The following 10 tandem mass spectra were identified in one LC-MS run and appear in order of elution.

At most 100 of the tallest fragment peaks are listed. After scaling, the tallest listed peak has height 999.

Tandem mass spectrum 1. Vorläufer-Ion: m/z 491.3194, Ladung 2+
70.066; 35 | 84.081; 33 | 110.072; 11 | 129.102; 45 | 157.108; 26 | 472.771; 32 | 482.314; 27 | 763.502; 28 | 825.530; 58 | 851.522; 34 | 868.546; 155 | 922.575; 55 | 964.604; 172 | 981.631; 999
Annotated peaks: {"825.530": "y7", "763.502": "b6", "482.314": "p-H2O 2+", "981.631": "p", "70.066": "imm(P)", "84.081": "imm(K-NH3)"}
Peptide call: RPKKPRSL
Est. probability: 0.90

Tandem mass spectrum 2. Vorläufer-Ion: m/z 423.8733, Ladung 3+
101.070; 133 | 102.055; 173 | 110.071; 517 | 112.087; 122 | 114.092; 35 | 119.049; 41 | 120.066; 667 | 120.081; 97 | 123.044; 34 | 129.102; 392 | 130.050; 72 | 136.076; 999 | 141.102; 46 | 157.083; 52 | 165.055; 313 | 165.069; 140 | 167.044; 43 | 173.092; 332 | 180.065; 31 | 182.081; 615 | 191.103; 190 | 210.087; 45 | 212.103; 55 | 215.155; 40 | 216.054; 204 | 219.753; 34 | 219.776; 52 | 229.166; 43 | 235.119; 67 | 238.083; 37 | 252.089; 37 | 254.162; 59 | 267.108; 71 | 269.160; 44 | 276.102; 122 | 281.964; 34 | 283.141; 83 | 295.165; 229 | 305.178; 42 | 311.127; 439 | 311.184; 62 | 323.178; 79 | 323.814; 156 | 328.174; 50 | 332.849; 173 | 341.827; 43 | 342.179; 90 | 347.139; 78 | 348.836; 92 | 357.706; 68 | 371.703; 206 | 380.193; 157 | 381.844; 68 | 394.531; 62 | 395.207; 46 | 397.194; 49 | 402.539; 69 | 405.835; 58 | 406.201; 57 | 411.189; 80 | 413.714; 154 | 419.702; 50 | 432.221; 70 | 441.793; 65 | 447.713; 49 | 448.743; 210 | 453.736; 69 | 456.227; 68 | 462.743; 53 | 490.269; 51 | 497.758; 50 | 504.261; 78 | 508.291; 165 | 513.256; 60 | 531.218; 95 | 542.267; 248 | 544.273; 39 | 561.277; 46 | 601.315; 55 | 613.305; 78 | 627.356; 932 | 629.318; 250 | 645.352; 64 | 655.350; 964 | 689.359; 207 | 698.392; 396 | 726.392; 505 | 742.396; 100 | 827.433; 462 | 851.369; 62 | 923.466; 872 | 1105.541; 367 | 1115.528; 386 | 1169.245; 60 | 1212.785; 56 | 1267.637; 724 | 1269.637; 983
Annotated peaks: {"182.081": "y1 +Y", "295.165": "y2 +L", "432.221": "y3 +H", "689.359": "y5 +KE", "413.714": "y6 2+ +H", "923.466": "y7 +P", "497.758": "y8 2+ +A", "276.102": "b2 +M(+15.99)Q", "347.139": "b3 +A", "419.702": "b7 2+", "1105.541": "y9-NH3", "212.103": "b2-CH4SO", "283.141": "b3-CH4SO", "380.193": "b4-CH4SO", "411.189": "b7-NH3 2+", "402.539": "p-CH4SO 3+", "395.207": "int(HKE)", "508.291": "int(KEHL)", "629.318": "int(PHKEH)", "742.396": "int(PHKEHL)", "101.070": "imm(Q)", "102.055": "imm(E)", "110.071": "imm(H)", "136.076": "imm(Y)"}
Peptide call: M(+15.99)QAPHKEHLY
Est. probability: 0.99

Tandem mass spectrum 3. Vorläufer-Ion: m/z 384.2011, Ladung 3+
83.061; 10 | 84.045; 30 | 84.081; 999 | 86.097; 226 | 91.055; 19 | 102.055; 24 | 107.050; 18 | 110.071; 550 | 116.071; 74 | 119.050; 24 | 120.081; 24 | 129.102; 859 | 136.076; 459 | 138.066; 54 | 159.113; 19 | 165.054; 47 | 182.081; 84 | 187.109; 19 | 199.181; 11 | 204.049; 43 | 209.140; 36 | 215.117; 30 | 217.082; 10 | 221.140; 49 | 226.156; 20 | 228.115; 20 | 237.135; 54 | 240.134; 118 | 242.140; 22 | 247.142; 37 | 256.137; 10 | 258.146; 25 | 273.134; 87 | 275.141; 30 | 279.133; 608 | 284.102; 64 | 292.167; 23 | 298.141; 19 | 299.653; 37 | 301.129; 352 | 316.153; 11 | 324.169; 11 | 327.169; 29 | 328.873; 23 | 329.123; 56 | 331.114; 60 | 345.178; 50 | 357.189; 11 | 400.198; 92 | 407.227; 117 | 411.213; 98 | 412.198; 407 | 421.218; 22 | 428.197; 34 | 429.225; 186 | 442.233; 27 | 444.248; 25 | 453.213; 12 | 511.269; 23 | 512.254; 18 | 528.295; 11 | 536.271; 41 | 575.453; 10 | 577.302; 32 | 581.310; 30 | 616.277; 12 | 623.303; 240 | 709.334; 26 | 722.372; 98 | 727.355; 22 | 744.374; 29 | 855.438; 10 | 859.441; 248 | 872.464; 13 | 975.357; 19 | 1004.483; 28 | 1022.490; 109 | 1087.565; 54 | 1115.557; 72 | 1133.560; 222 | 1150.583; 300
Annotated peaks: {"182.081": "y1 +Y", "279.133": "y2 +P", "407.227": "y3 +K", "536.271": "y4 +E", "623.303": "y5 +S", "722.372": "y6 +V", "859.441": "y7 +H", "1022.490": "y8 +Y", "292.167": "b2 +KY", "429.225": "b3 +H", "215.117": "b3 2+", "528.295": "b4 +V", "744.374": "b6 +SE", "872.464": "b7 +K", "421.218": "y7-H2O 2+", "1004.483": "y8-H2O", "275.141": "b2-NH3", "411.213": "b3-H2O", "412.198": "b3-NH3", "511.269": "b4-NH3", "256.137": "b4-NH3 2+", "299.653": "b5-NH3 2+", "727.355": "b6-NH3", "855.438": "b7-NH3", "1150.583": "p", "159.113": "int(VS-CO)", "187.109": "int(VS)", "209.140": "int(HV-CO)", "217.082": "int(SE)", "226.156": "int(KP)", "237.135": "int(HV)", "240.134": "int(EK-H2O)", "258.146": "int(EK)", "273.134": "int(YH-CO)", "298.141": "int(VSE-H2O)", "301.129": "int(YH)", "316.153": "int(VSE)", "324.169": "int(HVS)", "327.169": "int(SEK-H2O)", "345.178": "int(SEK)", "400.198": "int(YHV)", "442.233": "int(SEKP)", "444.248": "int(VSEK)", "453.213": "int(HVSE)", "84.045": "imm(E-H2O)", "84.081": "imm(K-NH3)", "102.055": "imm(E)", "110.071": "imm(H)", "136.076": "imm(Y)"}
Peptide call: KYHVSEKPY
Est. probability: 0.99

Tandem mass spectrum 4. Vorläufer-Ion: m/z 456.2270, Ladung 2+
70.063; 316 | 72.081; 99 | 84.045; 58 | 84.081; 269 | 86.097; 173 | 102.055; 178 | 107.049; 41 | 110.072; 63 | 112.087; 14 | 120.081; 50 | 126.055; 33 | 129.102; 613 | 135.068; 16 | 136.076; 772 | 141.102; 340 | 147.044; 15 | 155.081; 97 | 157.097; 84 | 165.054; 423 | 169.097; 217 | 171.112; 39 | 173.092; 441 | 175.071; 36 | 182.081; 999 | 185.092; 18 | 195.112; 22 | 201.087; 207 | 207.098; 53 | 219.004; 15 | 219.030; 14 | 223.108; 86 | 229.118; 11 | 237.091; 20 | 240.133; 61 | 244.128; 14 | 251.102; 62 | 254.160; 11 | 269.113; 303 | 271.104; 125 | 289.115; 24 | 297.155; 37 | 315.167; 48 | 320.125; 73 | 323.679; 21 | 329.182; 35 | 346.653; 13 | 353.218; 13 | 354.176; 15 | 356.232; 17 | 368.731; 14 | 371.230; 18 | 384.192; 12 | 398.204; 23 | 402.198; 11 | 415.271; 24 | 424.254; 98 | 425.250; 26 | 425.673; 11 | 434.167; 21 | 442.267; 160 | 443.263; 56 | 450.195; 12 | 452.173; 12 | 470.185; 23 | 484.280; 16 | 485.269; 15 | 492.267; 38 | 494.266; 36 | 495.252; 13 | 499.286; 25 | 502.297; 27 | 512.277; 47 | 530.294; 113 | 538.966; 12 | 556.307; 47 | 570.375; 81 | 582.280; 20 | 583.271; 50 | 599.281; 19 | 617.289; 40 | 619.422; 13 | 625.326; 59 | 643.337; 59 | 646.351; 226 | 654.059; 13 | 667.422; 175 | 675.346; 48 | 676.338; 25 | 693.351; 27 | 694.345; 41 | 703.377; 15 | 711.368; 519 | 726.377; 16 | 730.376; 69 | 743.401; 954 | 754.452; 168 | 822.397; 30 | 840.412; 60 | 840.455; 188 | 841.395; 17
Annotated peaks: {"182.081": "y1 +Y", "269.113": "y2 +S", "470.185": "y5 +GGS", "583.271": "y6 +I", "711.368": "y7 +K", "840.412": "y8 +E", "201.087": "b2 +AE", "329.182": "b3 +K", "442.267": "b4 +I", "499.286": "b5 +G", "556.307": "b6 +G", "643.337": "b7 +S", "730.376": "b8 +S", "251.102": "y2-H2O", "452.173": "y5-H2O", "693.351": "y7-H2O", "694.345": "y7-NH3", "822.397": "y8-H2O", "424.254": "b4-H2O", "625.326": "b7-H2O", "173.092": "a2", "171.112": "int(IG)", "175.071": "int(SS)", "289.115": "int(GGSS)", "315.167": "int(IGGS)", "353.218": "int(EKI-H2O)", "356.232": "int(KIGG)", "371.230": "int(EKI)", "84.045": "imm(E-H2O)", "84.081": "imm(K-NH3)", "86.097": "imm(L/I)", "102.055": "imm(E)", "136.076": "imm(Y)"}
Peptide call: AEKIGGSSY
Est. probability: 0.99

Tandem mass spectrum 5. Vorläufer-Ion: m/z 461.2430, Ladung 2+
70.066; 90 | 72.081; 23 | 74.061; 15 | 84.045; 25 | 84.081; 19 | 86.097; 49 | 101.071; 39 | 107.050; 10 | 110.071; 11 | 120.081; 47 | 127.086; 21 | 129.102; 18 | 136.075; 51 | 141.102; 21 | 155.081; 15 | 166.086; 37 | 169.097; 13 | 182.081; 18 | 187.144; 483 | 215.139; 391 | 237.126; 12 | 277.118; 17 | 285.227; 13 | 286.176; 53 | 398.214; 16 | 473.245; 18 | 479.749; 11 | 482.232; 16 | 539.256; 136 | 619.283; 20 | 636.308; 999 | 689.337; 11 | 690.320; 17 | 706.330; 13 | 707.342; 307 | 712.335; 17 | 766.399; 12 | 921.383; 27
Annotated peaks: {"182.081": "y1 +Y", "482.232": "y4 +SRG", "539.256": "y5 +G", "636.308": "y6 +P", "707.342": "y7 +A", "215.139": "b2 +TL", "286.176": "b3 +A", "619.283": "y6-NH3", "689.337": "y7-H2O", "690.320": "y7-NH3", "74.061": "a1", "187.144": "a2", "127.086": "int(PG-CO)", "141.102": "int(AP-CO)", "155.081": "int(PG)", "169.097": "int(AP)", "398.214": "int(PGSR)", "70.066": "imm(P)", "86.097": "imm(L/I)", "136.075": "imm(Y)"}
Peptide call: TLAPGSRGY
Est. probability: 0.99

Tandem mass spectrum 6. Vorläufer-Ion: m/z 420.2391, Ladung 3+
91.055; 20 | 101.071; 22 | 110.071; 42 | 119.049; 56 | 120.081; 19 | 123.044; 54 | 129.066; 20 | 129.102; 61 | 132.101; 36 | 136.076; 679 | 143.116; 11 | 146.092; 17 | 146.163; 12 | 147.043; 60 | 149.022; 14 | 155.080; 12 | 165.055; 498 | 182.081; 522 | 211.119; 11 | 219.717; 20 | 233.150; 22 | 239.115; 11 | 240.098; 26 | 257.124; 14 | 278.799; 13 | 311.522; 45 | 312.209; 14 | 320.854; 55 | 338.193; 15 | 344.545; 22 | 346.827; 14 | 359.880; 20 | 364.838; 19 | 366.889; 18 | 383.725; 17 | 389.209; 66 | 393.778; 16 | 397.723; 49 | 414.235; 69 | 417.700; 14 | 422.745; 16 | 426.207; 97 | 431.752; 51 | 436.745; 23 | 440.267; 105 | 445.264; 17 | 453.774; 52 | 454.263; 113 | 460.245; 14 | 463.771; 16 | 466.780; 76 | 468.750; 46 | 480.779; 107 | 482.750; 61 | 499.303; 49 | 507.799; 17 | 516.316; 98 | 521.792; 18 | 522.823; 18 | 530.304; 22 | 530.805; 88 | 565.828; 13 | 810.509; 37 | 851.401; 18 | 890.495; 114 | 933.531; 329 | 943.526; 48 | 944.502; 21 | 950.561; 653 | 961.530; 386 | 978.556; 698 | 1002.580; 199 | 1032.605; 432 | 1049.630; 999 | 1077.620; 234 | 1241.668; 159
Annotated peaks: {"182.081": "y1 +Y", "1002.580": "y8", "565.828": "y9 2+ +Q", "257.124": "b2 +QQ", "397.723": "b6 2+", "454.263": "b7 2+ +I", "978.556": "b8 +A", "1077.620": "b9 +V", "239.115": "b2-H2O", "240.098": "b2-NH3", "389.209": "b6-NH3 2+", "890.495": "b7-NH3", "445.264": "b7-H2O 2+", "961.530": "b8-NH3", "480.779": "b8-H2O 2+", "530.304": "b9-H2O 2+", "530.805": "b9-NH3 2+", "101.071": "a1", "950.561": "a8", "1049.630": "a9", "414.235": "p-H2O 3+", "136.076": "imm(Y)"}
Peptide call: QQPRRQIAVY
Est. probability: 0.99

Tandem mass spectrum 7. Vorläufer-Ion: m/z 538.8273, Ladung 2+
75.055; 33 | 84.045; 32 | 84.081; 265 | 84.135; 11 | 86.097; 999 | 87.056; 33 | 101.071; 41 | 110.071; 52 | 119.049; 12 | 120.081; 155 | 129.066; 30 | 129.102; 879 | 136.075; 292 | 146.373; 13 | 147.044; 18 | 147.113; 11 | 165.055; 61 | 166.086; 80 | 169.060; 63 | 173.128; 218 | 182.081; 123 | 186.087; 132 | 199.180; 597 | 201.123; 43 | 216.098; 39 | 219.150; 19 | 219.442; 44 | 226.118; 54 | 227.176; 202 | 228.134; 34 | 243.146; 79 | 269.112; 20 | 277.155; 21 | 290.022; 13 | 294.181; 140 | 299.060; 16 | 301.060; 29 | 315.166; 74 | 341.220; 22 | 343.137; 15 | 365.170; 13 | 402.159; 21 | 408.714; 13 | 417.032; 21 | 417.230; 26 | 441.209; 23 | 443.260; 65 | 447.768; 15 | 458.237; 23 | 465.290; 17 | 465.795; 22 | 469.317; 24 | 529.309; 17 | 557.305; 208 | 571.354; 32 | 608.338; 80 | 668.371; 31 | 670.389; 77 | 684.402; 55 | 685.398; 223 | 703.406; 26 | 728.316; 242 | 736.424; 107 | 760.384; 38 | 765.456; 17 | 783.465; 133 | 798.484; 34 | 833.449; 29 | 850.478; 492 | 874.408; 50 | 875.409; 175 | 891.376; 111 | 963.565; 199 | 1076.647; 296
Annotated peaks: {"166.086": "y1 +F", "294.181": "y2 +K", "608.338": "y5 +TNV", "736.424": "y6 +K", "850.478": "y7 +N", "963.565": "y8 +L", "227.176": "b2 +LL", "341.220": "b3 +N", "469.317": "b4 +K", "684.402": "b6 +TN", "783.465": "b7 +V", "277.155": "y2-NH3", "833.449": "y7-NH3", "417.230": "y7-NH3 2+", "765.456": "b7-H2O", "447.768": "b8-NH3 2+", "199.180": "a2", "1076.647": "p", "216.098": "int(TN)", "228.134": "int(LN)", "243.146": "int(NK)", "315.166": "int(TNV)", "443.260": "int(KTNV)", "458.237": "int(NKTN)", "84.081": "imm(K-NH3)", "86.097": "imm(L/I)", "87.056": "imm(N)", "120.081": "imm(F)"}
Peptide call: LLNKTNVKF
Est. probability: 0.99

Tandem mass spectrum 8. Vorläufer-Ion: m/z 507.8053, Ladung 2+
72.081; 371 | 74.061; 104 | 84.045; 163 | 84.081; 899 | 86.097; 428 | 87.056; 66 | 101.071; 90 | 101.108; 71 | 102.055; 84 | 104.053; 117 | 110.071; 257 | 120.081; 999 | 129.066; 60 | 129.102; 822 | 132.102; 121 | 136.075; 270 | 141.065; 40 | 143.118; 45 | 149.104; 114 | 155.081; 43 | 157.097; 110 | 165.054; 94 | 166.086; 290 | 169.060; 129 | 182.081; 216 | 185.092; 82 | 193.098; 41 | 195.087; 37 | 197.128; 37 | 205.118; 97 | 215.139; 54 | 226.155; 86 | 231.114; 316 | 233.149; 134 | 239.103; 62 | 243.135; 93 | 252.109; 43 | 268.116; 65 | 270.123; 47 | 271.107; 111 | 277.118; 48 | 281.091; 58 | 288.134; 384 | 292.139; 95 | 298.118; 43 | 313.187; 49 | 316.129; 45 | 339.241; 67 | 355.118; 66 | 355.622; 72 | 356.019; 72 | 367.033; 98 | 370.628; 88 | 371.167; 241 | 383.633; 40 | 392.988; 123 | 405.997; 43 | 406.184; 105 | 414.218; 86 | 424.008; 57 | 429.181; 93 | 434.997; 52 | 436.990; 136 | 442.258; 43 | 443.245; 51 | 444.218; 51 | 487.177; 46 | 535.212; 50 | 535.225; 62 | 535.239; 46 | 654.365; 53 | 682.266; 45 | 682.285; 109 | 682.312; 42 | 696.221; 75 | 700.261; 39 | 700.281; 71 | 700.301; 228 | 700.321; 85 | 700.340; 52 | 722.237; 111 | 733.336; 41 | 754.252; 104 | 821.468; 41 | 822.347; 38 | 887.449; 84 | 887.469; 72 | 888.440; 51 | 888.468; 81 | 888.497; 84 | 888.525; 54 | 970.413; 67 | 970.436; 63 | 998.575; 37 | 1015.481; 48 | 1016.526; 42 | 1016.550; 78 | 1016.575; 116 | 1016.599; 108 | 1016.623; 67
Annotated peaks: {"132.102": "y1 +L", "233.149": "y2 +T", "185.092": "b2 +SP", "313.187": "b3 +K", "654.365": "b6 +MPL", "442.258": "b8 2+ +KT", "215.139": "y2-H2O", "157.097": "a2", "74.061": "imm(T)", "84.081": "imm(K-NH3)", "86.097": "imm(L/I)", "101.108": "imm(K)", "104.053": "imm(M)"}
Peptide call: SPKMPLKTL
Est. probability: 0.85

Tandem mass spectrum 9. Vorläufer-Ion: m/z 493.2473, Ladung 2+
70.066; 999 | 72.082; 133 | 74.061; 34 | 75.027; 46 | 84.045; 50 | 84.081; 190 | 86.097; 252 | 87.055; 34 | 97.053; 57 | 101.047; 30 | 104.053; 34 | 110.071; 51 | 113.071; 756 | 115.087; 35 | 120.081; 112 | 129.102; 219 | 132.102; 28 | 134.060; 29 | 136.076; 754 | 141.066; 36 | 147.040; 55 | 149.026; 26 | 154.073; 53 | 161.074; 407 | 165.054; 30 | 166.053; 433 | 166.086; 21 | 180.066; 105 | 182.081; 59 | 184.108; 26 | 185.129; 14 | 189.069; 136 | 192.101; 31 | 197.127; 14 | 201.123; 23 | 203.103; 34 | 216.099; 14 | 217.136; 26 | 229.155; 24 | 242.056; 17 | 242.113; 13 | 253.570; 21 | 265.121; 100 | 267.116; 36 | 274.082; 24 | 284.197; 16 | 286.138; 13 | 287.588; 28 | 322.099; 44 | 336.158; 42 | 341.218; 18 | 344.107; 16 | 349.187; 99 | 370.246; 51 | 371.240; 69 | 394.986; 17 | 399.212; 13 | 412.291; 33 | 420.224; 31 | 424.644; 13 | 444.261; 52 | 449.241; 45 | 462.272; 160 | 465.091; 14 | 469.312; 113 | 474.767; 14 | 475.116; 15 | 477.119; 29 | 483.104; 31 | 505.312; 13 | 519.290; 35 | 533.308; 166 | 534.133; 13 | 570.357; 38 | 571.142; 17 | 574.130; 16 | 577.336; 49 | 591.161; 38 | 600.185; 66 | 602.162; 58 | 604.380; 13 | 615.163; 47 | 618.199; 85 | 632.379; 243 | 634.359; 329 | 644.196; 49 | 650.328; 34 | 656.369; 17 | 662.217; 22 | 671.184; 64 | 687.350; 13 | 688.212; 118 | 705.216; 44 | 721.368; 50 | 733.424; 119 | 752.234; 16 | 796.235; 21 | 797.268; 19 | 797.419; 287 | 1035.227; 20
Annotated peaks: {"166.053": "y1 +M(+15.99)", "265.121": "y2 +V", "336.158": "y3 +A", "449.241": "y4 +I", "577.336": "y5 +K", "634.359": "y6 +G", "797.419": "y7 +Y", "399.212": "y7 2+", "189.069": "b2 +GM", "650.328": "b6", "721.368": "b7 +A", "201.123": "y2-CH4SO", "570.357": "y6-CH4SO", "733.424": "y7-CH4SO", "161.074": "a2", "284.197": "int(IAV)", "349.187": "int(YGK)", "370.246": "int(GKIA)", "412.291": "int(KIAV)", "462.272": "int(YGKI)", "72.082": "imm(V)", "84.081": "imm(K-NH3)", "86.097": "imm(L/I)", "104.053": "imm(M)", "136.076": "imm(Y)"}
Peptide call: GMYGKIAVM(+15.99)
Est. probability: 0.99

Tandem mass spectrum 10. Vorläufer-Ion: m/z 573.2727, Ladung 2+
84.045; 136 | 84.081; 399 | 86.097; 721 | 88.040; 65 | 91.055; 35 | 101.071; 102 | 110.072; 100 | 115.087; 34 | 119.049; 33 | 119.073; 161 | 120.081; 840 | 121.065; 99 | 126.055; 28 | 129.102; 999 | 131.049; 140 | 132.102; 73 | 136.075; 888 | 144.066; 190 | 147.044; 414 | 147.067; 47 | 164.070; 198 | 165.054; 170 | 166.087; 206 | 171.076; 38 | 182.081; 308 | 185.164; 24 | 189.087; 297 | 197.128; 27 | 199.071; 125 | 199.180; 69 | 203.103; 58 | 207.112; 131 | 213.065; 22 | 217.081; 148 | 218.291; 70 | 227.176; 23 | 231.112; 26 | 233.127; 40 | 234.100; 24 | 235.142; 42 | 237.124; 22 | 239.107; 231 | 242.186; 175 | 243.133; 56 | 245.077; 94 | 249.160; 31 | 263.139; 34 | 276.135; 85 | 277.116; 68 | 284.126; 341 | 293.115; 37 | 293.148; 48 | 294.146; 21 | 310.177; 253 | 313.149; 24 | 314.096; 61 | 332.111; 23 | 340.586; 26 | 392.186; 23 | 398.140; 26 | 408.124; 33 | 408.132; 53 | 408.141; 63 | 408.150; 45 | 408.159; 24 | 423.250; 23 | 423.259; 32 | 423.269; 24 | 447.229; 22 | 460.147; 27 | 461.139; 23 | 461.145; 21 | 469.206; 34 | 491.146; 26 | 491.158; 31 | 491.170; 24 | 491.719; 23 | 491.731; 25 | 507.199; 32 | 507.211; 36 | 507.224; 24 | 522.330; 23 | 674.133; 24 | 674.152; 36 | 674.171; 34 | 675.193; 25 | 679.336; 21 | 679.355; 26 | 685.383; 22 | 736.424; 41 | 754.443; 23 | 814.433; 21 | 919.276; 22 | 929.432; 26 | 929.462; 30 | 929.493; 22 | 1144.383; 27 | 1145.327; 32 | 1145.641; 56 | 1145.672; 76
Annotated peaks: {"182.081": "y1 +Y", "310.177": "y2 +K", "423.259": "y3 +L", "522.330": "y4 +V", "685.383": "y5 +Y", "814.433": "y6 +E", "929.462": "y7 +D", "217.081": "b2 +DT", "332.111": "b3 +D", "461.145": "b4 +E", "164.070": "y1-H2O", "293.148": "y2-NH3", "199.071": "b2-H2O", "314.096": "b3-H2O", "88.040": "a1", "189.087": "a2", "408.141": "int(DEY)", "507.211": "int(DEYV)", "84.045": "imm(E-H2O)", "84.081": "imm(K-NH3)", "86.097": "imm(L/I)", "136.075": "imm(Y)"}
Peptide call: DTDEYVLKY
Est. probability: 0.99

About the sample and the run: This sample is of Homo sapiens origin. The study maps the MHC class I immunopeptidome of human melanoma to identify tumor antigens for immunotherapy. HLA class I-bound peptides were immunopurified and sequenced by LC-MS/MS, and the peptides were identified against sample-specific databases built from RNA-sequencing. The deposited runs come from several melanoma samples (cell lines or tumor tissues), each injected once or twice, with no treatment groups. Sample details: extract: MHC class I immunoprecipitated peptides. The analysis was done without digesting the sample with a protease. Instrument used: orbitrap.